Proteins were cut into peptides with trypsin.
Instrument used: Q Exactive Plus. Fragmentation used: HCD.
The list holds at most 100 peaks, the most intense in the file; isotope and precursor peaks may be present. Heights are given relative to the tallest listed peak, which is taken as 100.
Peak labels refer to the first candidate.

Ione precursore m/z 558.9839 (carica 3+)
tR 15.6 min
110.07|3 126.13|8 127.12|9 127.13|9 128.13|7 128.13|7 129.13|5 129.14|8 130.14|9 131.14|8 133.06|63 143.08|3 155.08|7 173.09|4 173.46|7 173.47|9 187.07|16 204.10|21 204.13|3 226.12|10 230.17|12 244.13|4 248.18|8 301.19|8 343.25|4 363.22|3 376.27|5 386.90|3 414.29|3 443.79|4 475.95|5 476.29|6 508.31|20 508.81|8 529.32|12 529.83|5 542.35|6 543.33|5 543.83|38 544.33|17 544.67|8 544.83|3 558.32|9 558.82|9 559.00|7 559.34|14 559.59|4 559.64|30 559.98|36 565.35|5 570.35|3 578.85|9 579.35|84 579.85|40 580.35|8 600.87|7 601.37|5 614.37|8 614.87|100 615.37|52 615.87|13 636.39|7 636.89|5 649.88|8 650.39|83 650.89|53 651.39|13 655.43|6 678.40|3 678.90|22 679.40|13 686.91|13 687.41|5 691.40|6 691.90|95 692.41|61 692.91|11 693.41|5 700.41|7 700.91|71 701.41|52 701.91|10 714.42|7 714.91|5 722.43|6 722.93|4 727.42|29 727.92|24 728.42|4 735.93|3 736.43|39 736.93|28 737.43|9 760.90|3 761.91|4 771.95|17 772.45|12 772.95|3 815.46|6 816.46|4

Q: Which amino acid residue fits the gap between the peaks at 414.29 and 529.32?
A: Gap: 115.03 | Match: aspartate (D) | Residue mass: 115.03

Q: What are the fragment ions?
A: 614.87 b8++, 691.90 b10-H2O++, 579.35 b7++, 650.39 b9++, 700.91 b10++, 133.06 y1, 692.41 b10-H2O++ M+1, 650.89 b9++ M+1, 615.37 b8++ M+1, 701.41 b10++ M+1, 579.85 b7++ M+1, 736.43 b11++, 543.83 b6++, 727.42 b11-H2O++, 736.93 b11++ M+1, 727.92 b11-H2O++ M+1, 204.10 y2, 508.31 b5++, 544.33 ADK[TMT6plex] internal, 771.95 b12++, 187.07 y2-NH3, 615.87 b8++ M+2, 651.39 b9++ M+2, 772.45 b12++ M+1, 529.32 b3, 230.17 tag ion, 692.91 b10-H2O++ M+2, 226.12 AAT-H2O internal, 701.91 b10++ M+2, 127.13 tag reporter, 127.12 tag reporter, 737.43 b11++ M+2, 130.14 tag reporter, 580.35 b7++ M+2, 129.14 tag reporter, 508.81 b5++ M+1, 126.13 tag reporter, 131.14 tag reporter, 128.13 tag reporter, 128.13 tag reporter, 155.08 AT-H2O internal, 129.13 tag reporter, 693.41 b10-H2O++ M+3, 443.79 b4++, 343.25 b1, 173.09 AT internal, 244.13 AAT internal, 728.42 b11-H2O++ M+2, 143.08 AA internal, 570.35 b7-H2O++, 772.95 b12++ M+2, 414.29 b2

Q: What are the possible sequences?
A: {"[TMT6plex]-LADK[TMT6plex]EAAAATAAN": "secure"}

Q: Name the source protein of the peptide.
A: HTH La-type RNA-binding domain-containing protein (CTHT_0009940, G0S0G5, Chaetomium thermophilum), residues 1039 to 1051.

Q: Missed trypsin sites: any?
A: Cleavage did not occur after K4; the total is 1.